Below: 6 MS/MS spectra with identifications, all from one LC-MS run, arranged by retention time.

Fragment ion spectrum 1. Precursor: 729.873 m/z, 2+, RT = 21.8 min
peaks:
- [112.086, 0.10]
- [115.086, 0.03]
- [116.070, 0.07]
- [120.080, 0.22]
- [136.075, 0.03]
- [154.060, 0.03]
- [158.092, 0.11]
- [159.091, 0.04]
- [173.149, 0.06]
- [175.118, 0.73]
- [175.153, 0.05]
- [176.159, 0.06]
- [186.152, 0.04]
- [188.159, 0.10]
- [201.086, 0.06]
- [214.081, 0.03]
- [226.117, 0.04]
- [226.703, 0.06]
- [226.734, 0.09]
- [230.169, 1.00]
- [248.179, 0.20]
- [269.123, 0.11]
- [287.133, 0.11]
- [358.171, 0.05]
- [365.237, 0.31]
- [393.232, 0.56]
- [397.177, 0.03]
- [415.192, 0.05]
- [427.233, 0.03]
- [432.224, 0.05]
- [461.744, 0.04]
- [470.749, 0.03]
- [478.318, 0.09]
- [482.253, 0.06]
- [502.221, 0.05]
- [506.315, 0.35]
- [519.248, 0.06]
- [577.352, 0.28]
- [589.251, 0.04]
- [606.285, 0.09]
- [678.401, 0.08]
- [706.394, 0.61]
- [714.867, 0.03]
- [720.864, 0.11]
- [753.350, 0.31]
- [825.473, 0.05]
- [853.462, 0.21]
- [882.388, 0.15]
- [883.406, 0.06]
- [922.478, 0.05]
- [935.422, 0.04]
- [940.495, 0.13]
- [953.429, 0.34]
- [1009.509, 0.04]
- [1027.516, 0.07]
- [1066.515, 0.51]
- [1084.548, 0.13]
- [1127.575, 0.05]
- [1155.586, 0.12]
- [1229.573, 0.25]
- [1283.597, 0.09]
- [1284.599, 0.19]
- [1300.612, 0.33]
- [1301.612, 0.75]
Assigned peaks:
m/z 175.118: y1
m/z 519.248: y5
m/z 606.285: y6
m/z 753.350: y7
m/z 882.388: y8
m/z 953.429: y9
m/z 1066.515: y10
m/z 393.232: b1
m/z 506.315: b2
m/z 577.352: b3
m/z 706.394: b4
m/z 853.462: b5
m/z 940.495: b6
m/z 1084.548: b8
m/z 1155.586: b9
m/z 158.092: y1-NH3
m/z 287.133: y2-NH3
m/z 358.171: y3-NH3
m/z 415.192: y4-NH3
m/z 502.221: y5-NH3
m/z 589.251: y6-NH3
m/z 935.422: y9-H2O
m/z 922.478: b6-H2O
m/z 1009.509: b7-H2O
m/z 365.237: a1
m/z 478.318: a2
m/z 678.401: a4
m/z 825.473: a5
m/z 1127.575: a9
m/z 720.864: prec-H2O 2+
m/z 201.086: int(AE)
m/z 112.086: immonium R-NH3
m/z 120.080: immonium F
m/z 136.075: immonium Y
m/z 230.169: cleaved tag
Assignment: [TMT6plex]-YLAEFSSGAER
Match confidence: secure, 99%
Next best: none found
Calculated monoisotopic mass: 1457.7353 Da | Bond coverage: 9 of 10 | Stretches of unproven order: S7-G8

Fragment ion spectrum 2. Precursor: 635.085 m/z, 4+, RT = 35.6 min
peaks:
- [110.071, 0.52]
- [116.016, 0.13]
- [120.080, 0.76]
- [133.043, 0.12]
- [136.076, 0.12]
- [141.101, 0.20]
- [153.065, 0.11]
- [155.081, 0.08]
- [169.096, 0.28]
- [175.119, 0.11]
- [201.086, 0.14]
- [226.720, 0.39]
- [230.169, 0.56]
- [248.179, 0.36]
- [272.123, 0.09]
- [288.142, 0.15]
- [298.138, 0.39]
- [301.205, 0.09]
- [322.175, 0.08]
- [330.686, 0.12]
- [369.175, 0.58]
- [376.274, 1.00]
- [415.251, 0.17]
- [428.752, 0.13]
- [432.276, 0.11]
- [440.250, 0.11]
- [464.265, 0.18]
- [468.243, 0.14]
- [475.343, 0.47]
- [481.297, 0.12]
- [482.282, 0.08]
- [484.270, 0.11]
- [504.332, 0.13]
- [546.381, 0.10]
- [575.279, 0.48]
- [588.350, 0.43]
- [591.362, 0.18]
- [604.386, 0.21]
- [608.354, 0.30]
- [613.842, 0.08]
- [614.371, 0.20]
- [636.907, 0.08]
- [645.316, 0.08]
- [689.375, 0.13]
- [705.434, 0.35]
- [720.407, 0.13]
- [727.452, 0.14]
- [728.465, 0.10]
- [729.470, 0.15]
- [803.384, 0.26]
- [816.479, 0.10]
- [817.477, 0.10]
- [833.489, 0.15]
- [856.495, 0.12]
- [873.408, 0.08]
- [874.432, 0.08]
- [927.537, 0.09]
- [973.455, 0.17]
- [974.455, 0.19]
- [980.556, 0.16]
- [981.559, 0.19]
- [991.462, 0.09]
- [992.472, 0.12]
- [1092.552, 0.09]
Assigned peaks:
m/z 376.274: y1
m/z 475.343: y2
m/z 604.386: y3
m/z 705.434: y4
m/z 833.489: y5
m/z 980.556: y6
m/z 301.205: b1
m/z 415.251: b2
m/z 575.279: b3
m/z 803.384: b5
m/z 991.462: b7
m/z 973.455: b7-H2O
m/z 272.123: int(AEA)
m/z 298.138: int(PAE)
m/z 369.175: int(PAEA)
m/z 468.243: int(PAEAV)
m/z 120.080: immonium F
m/z 133.043: immonium C(cam)
m/z 230.169: cleaved tag
m/z 974.455: b7-H2O M+1
m/z 981.559: y6 M+1
Assignment: [TMT6plex]-ANC[Carbamidomethyl]IDSTVPAEAVFQTEVK[TMT6plex]
Match confidence: secure, 99%
Next best: none found
Calculated monoisotopic mass: 2536.3249 Da | Bond coverage: 11 of 18 | Stretches of unproven order: I4-D5, S6-T7, V8-V13

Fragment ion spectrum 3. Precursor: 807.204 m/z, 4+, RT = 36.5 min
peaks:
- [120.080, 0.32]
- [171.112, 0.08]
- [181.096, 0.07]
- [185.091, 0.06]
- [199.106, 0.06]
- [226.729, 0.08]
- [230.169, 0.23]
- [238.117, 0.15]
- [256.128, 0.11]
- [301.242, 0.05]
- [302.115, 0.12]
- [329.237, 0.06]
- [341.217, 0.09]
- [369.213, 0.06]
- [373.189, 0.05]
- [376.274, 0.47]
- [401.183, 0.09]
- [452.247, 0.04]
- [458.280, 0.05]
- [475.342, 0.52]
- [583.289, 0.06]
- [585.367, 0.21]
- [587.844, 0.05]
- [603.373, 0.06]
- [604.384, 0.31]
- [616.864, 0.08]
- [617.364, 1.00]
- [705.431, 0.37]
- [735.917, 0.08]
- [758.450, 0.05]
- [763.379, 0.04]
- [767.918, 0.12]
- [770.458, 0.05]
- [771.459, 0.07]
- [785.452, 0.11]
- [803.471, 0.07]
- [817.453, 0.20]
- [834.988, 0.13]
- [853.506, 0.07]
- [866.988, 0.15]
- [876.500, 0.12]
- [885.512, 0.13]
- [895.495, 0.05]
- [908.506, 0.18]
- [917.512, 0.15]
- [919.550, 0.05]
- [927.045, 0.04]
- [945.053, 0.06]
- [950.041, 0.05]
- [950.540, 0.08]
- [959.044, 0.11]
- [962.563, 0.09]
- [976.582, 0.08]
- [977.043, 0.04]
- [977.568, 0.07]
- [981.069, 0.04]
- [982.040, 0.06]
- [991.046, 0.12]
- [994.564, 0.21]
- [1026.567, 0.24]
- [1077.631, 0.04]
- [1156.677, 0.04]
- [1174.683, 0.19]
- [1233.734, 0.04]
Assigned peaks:
m/z 376.274: y1
m/z 475.342: y2
m/z 604.384: y3
m/z 705.431: y4
m/z 976.582: y7
m/z 1077.631: y8
m/z 1174.683: y9
m/z 587.844: y9 2+
m/z 329.237: b1
m/z 458.280: b2
m/z 763.379: b5
m/z 617.364: b7 2+
m/z 767.918: b10 2+
m/z 817.453: b11 2+
m/z 866.988: b12 2+
m/z 917.512: b13 2+
m/z 991.046: b14 2+
m/z 1026.567: b15 2+
m/z 1156.677: y9-H2O
m/z 908.506: b13-H2O 2+
m/z 982.040: b14-H2O 2+
m/z 301.242: a1
m/z 171.112: int(GL)
m/z 181.096: int(PT-H2O)
m/z 199.106: int(PT)
m/z 238.117: int(PTG-H2O)
m/z 256.128: int(PTG)
m/z 302.115: int(PGM[Oxidation])
m/z 369.213: int(PTGL)
m/z 401.183: int(PGM[Oxidation]V)
m/z 120.080: immonium F
m/z 230.169: cleaved tag
Assignment: [TMT6plex]-VETGM[Oxidation]IK[TMT6plex]PGM[Oxidation]VVTFAPTGLTTEVK[TMT6plex]
Match confidence: secure, 98%
Next best: none found
Calculated monoisotopic mass: 3224.8009 Da | Bond coverage: 16 of 23 | Stretches of unproven order: T3-M5, I6-K7, P8-M10, G18-T20

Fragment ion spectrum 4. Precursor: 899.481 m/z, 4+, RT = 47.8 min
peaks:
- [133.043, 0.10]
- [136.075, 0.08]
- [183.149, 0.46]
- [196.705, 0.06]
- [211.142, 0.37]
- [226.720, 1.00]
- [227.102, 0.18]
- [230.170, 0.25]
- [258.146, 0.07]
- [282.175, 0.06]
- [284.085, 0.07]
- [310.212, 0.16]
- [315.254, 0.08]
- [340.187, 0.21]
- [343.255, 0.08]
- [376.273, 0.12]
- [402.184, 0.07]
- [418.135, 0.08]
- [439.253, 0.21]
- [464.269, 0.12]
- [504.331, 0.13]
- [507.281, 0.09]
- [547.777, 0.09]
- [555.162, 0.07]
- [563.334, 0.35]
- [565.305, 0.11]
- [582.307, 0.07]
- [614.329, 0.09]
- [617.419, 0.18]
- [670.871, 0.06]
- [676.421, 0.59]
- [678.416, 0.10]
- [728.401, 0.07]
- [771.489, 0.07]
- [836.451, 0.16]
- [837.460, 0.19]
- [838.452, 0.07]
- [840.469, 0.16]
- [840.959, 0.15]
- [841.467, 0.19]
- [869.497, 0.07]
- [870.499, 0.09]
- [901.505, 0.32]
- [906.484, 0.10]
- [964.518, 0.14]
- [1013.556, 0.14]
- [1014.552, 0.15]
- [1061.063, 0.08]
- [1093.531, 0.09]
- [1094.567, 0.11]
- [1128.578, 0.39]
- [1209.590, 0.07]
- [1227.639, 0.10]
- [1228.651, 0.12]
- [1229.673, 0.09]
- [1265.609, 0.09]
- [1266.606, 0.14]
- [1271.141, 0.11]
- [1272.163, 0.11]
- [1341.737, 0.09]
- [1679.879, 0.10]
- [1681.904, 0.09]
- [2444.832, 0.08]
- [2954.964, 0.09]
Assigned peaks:
m/z 376.273: y1
m/z 504.331: y2
m/z 617.419: y3
m/z 869.497: y5
m/z 1013.556: y7
m/z 507.281: y7 2+
m/z 1128.578: y8
m/z 1227.639: y9
m/z 614.329: y9 2+
m/z 670.871: y10 2+
m/z 840.469: y13 2+
m/z 464.269: b2
m/z 563.334: b3
m/z 676.421: b4
m/z 836.451: b5
m/z 964.518: b6
m/z 310.212: int(LVP)
m/z 340.187: int(PEI)
m/z 402.184: int(IC[Carbamidomethyl]Q)
m/z 418.135: int(C[Carbamidomethyl]QE)
m/z 439.253: int(PIVE)
m/z 133.043: immonium C(cam)
m/z 136.075: immonium Y
m/z 230.170: cleaved tag
m/z 837.460: b5 M+1
m/z 838.452: b5 M+2
m/z 840.959: y13 2+ M+1
m/z 841.467: y13 2+ M+2
m/z 870.499: y5 M+1
m/z 1014.552: y7 M+1
m/z 1228.651: y9 M+1
m/z 1229.673: y9 M+2
Assignment: [TMT6plex]-YAVIC[Carbamidomethyl]QENGLVPIVEPEILVDGSHDIQK[TMT6plex] as its M+1 isotope
Match confidence: probable, 90%
Next best: none found
Calculated monoisotopic mass: 3592.9217 Da | Bond coverage: 14 of 27 | Stretches of unproven order: Y1-A2, E7-E15, P16-I18, G22-S23, H24-D25

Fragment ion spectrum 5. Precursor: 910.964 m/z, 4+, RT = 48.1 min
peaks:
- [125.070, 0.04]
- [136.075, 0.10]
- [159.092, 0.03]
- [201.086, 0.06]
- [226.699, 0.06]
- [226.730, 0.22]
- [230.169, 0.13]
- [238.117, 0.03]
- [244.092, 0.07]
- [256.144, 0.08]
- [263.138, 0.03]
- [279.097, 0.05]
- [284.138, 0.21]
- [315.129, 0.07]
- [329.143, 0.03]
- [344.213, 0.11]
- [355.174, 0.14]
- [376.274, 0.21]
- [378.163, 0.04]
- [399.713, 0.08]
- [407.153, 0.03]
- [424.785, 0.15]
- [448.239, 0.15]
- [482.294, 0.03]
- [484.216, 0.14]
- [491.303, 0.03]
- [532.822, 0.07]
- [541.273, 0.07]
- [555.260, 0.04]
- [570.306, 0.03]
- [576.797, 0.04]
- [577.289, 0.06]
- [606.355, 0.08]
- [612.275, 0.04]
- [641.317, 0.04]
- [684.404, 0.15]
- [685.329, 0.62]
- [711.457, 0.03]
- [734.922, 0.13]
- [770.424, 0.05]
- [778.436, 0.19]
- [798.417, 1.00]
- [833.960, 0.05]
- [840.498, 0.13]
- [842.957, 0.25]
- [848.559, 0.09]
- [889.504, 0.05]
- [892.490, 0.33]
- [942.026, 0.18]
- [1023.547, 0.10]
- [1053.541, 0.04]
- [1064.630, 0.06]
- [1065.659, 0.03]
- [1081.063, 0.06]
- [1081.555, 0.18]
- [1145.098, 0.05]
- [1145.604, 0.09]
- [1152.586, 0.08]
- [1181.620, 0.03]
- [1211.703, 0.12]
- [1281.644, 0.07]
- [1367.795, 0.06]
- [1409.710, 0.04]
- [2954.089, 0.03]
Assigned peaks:
m/z 376.274: y1
m/z 491.303: y2
m/z 848.559: y3
m/z 424.785: y3 2+
m/z 482.294: y4 2+
m/z 1064.630: y5
m/z 532.822: y5 2+
m/z 1211.703: y6
m/z 606.355: y6 2+
m/z 1367.795: y8
m/z 684.404: y8 2+
m/z 734.922: y9 2+
m/z 778.436: y10 2+
m/z 842.957: y11 2+
m/z 892.490: y12 2+
m/z 942.026: y13 2+
m/z 1023.547: y14 2+
m/z 1081.063: y15 2+
m/z 1145.098: y17 2+
m/z 344.213: b1
m/z 570.306: b3
m/z 685.329: b4
m/z 798.417: b5
m/z 1081.555: b7
m/z 1152.586: b8
m/z 1281.644: b9
m/z 1409.710: b11
m/z 833.960: y11-H2O 2+
m/z 770.424: a5
m/z 1053.541: a7
m/z 201.086: int(AE)
m/z 244.092: int(GAD)
m/z 256.144: int(PW-CO)
m/z 263.138: int(YV)
m/z 279.097: int(DY)
m/z 284.138: int(PW)
m/z 315.129: int(AGAD)
m/z 329.143: int(AEAG)
m/z 355.174: int(PWA)
m/z 378.163: int(DYV)
m/z 407.153: int(GADY)
m/z 484.216: int(PWAE)
m/z 555.260: int(PWAEA)
m/z 612.275: int(PWAEAG)
m/z 136.075: immonium Y
m/z 159.092: immonium W
m/z 230.169: cleaved tag
m/z 1145.604: y17 2+ M+1
Assignment: [TMT6plex]-NPEDIPWAEAGADYVVESTGVFTDK[TMT6plex]DK[TMT6plex]
Match confidence: secure, 99%
Next best: none found
Calculated monoisotopic mass: 3639.8553 Da | Bond coverage: 23 of 26 | Stretches of unproven order: P2-E3, P6-W7, G20-V21

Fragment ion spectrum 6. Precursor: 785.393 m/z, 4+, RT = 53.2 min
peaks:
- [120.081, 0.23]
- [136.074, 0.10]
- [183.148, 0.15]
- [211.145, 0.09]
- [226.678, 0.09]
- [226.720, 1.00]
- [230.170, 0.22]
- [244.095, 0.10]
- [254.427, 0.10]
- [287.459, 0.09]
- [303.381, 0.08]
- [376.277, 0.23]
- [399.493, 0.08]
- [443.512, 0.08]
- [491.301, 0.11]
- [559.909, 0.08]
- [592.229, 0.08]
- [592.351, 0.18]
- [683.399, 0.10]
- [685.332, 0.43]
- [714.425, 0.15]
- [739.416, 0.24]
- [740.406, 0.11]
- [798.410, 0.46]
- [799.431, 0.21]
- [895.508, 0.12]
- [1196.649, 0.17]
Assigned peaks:
m/z 376.277: y1
m/z 491.301: y2
m/z 592.351: y3
m/z 739.416: y4
m/z 685.332: b4
m/z 798.410: b5
m/z 244.095: int(GAD)
m/z 120.081: immonium F
m/z 230.170: cleaved tag
Assignment: [TMT6plex]-NPEDIPWGEAGADFVVESTGVFTDK[TMT6plex]
Match confidence: probable, 90%
Next best: none found
Calculated monoisotopic mass: 3137.5599 Da | Bond coverage: 6 of 24 | Stretches of unproven order: N1-D4, P6-V21

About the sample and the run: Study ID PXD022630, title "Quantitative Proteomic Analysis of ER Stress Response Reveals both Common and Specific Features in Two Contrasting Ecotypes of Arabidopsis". Sample source (organism): Arabidopsis thaliana. Sample conditions: material: whole seedlings. The digest was prepared with trypsin. MS2 spectra: HCD, acquired on Q Exactive.